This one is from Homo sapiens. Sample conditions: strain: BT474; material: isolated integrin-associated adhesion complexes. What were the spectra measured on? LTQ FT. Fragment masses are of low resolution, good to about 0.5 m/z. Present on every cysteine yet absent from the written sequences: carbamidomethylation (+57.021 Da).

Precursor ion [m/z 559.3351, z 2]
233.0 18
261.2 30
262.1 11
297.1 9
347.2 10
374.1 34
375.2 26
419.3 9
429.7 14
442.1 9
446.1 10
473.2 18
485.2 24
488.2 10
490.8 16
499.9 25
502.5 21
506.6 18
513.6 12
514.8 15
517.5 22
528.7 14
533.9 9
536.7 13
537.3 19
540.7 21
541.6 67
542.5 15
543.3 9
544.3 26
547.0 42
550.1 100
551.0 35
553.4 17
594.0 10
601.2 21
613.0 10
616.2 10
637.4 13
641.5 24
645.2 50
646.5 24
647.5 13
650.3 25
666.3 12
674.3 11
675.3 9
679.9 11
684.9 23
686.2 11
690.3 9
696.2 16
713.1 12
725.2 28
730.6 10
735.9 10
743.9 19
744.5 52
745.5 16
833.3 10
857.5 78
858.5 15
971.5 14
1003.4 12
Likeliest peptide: LFLVQLQEK - 80% or YPP(+15.99)INLK(+15.99)IK - 15%
More than one peptide fits the precursor and some of the fragments.
Measured neutral mass: 1116.656 Da
Matched peaks (top candidate): y5 645.2, y6 +V 744.5, y7 +L 857.5, b2 +LF 261.2, b3 +L 374.1, b4 +V 473.2, b5 +Q 601.2, b8 +LQE 971.5, a2 233.0, p-H2O^2 550.1, y6 13C 745.5, y7 13C 858.5